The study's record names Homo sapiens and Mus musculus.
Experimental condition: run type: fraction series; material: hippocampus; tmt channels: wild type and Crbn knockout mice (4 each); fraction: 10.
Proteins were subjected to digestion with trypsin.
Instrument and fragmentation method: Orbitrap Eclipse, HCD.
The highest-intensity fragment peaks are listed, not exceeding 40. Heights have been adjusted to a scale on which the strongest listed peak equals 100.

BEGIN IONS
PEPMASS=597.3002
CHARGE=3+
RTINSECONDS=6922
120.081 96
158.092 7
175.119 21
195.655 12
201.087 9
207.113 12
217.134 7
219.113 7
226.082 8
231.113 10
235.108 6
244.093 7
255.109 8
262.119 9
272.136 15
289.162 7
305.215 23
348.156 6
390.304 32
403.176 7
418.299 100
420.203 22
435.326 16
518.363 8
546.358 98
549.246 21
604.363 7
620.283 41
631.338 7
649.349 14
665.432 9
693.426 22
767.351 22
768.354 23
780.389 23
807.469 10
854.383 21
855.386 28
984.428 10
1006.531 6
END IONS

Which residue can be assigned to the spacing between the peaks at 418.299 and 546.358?
The step is 128.059; glutamine (Q) has residue mass 128.059 and matches it.

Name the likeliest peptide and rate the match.
(tmtpro)-IQFNESFAEMNR (0.99)

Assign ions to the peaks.
imm(F) 120.08
y1-NH3 158.09
y1 175.12
int AE 201.09
int SF-CO 207.11
int FA 219.11
int NE-H2O 226.08
int SF 235.11
int NE 244.09
int FN 262.12
y2-NH3 272.14
y2 289.16
whole tag 305.22
int FAE 348.16
a1 390.30
y3-NH3 403.18
b1 418.30
y3 420.20
a2 518.36
b2 546.36
y4 549.25
y5 620.28
a3 665.43
b3 693.43
y6 767.35
b4 807.47
y7 854.38

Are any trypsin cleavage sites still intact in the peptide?
No site was missed.